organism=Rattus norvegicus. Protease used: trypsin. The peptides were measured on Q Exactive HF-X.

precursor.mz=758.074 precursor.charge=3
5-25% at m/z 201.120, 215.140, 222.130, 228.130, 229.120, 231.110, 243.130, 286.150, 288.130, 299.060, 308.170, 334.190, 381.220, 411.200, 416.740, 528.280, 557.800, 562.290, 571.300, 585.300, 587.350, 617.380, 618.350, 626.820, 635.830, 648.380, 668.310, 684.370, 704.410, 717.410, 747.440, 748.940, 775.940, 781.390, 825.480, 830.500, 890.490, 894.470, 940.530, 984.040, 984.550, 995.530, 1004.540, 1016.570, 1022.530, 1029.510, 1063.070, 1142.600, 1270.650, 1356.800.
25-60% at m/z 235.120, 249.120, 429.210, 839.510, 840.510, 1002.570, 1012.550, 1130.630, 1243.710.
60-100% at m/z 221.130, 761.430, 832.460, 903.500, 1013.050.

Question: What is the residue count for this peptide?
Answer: The peptide has 22 residues.

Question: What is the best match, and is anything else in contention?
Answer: FTGSTEVGHLIQVAAGSSNLKR
Chance of being right: 0.99

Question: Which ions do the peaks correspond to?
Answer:
617.380,y5
704.410,y6 +S
761.430,y7 +G
381.220,y7++
832.460,y8 +A
416.740,y8++
903.500,y9 +A
1002.570,y10 +V
1130.630,y11 +Q
1243.710,y12 +I
1356.800,y13 +L
747.440,y14++ +H
775.940,y15++ +G
825.480,y16++ +V
940.530,y18++ +TE
984.040,y19++ +S
1012.550,y20++ +G
1063.070,y21++ +T
249.120,b2 +FT
1029.510,b10
1142.600,b11 +I
1270.650,b12 +Q
635.830,b12++
984.550,y10-H2O
231.110,b2-H2O
288.130,b3-H2O
626.820,b12-H2O++
221.130,a2
229.120,EV internal
1013.050,y20++ M+1

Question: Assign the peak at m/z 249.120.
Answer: The signal at m/z 249.120 corresponds to b2, namely the first 2 residues (FT), charge 1+.